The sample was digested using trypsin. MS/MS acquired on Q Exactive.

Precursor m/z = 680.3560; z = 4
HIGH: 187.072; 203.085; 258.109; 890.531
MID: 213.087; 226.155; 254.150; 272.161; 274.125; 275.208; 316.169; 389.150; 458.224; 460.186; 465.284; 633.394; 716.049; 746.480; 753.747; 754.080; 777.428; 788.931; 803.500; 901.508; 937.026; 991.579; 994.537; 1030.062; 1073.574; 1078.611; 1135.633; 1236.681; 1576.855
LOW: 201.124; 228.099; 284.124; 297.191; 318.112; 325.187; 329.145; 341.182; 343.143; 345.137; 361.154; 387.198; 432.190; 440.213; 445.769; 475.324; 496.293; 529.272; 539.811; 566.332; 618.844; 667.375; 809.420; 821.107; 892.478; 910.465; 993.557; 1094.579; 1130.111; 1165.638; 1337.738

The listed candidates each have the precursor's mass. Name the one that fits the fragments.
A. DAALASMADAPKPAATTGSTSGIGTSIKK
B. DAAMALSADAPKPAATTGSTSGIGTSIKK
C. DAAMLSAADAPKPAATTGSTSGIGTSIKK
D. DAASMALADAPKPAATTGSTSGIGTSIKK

DAAMALSADAPKPAATTGSTSGIGTSIKK, candidate B.

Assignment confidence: 99%
Annotated peaks: b2 at 187.072; LS internal at 201.124; AM internal at 203.085; PK internal at 226.155; ALS-18 internal at 254.150; b3 at 258.109; ALS internal at 272.161; y2 at 275.208; DAP internal at 284.124; APK internal at 297.191; MAL internal at 316.169; PAAT internal at 341.182; a4 at 361.154; b4 at 389.150; a5 at 432.190; y9^2+ at 445.769; b5 at 460.186; PKPAA internal at 465.284; y4 at 475.324; y10^2+ at 496.293; y11^2+ at 539.811; PKPAAT internal at 566.332; y13^2+ at 618.844; y6 at 633.394; y23^3+ at 716.049; y7 at 746.480; y24^3+ at 753.747; y24^3+ isotope at 754.080; y25^3+ at 777.428; y17^2+ at 788.931; y8 at 803.500; y26^3+ at 821.107; y9 at 890.531; y19^2+ at 901.508; y20^2+ at 937.026; y10 at 991.579; y21^2+ at 994.537; y22^2+ at 1030.062; y23^2+ at 1073.574; y11 at 1078.611; y24^2+ at 1130.111; y12 at 1135.633; y25^2+ at 1165.638; y13 at 1236.681; y14 at 1337.738; y17 at 1576.855